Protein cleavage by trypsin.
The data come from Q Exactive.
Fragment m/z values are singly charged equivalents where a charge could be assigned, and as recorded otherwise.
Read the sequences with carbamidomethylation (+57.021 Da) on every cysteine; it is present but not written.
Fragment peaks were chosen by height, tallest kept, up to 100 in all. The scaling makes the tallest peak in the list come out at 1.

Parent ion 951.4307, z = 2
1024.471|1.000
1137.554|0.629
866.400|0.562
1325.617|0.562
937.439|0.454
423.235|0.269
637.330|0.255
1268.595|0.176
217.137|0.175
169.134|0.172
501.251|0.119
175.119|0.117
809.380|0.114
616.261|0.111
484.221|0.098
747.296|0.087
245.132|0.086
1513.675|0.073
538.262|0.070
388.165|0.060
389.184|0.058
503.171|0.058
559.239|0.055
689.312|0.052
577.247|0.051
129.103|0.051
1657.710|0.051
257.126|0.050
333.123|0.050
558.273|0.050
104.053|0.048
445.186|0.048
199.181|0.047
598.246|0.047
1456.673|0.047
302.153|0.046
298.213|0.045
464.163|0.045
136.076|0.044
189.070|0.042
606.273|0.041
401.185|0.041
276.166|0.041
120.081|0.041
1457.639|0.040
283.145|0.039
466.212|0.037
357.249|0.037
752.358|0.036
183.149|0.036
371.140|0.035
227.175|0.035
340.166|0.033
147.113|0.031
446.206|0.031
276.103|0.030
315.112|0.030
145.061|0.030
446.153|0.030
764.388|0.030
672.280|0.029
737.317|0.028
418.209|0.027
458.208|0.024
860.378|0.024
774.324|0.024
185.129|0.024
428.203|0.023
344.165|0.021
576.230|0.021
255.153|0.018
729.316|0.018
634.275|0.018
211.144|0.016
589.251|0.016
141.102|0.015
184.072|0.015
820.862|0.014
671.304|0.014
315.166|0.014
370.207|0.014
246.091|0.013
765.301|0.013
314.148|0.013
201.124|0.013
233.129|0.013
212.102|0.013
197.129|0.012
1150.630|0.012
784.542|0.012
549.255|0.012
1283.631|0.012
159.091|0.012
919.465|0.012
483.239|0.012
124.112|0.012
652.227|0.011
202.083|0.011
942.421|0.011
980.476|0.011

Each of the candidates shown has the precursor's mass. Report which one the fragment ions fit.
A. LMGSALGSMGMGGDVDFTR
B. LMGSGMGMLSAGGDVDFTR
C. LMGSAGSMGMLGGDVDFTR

Candidate B: LMGSGMGMLSAGGDVDFTR. Count of matched b and y ions: 13 for A, 20 for B and 13 for C.

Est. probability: 99%
Annotation: y1 175.119, y2 276.166, y3 423.235, y4 538.262, y5 637.330, y6 752.358, y7 809.380, y8 866.400, y9 937.439, y10 1024.471, y11 1137.554, y12 1268.595, y13 1325.617, y15 1513.675, b2 245.132, b3 302.153, b4 389.184, b5 446.206, b6 577.247, b7 634.275, y17-NH3²⁺ 820.862, b6-H2O 559.239, b7-H2O 616.261, b8-H2O 747.296, b9-H2O 860.378, a2 217.137, a5 418.209, a6 549.255, a7 606.273, parent-H2O²⁺ 942.421, internal GS 145.061, internal GSG-H2O 184.072, internal MG 189.070, internal LS 201.124, internal GSG 202.083, internal GMG 246.091, internal MGS 276.103, internal MGSG 333.123, imm(M) 104.053, imm(F) 120.081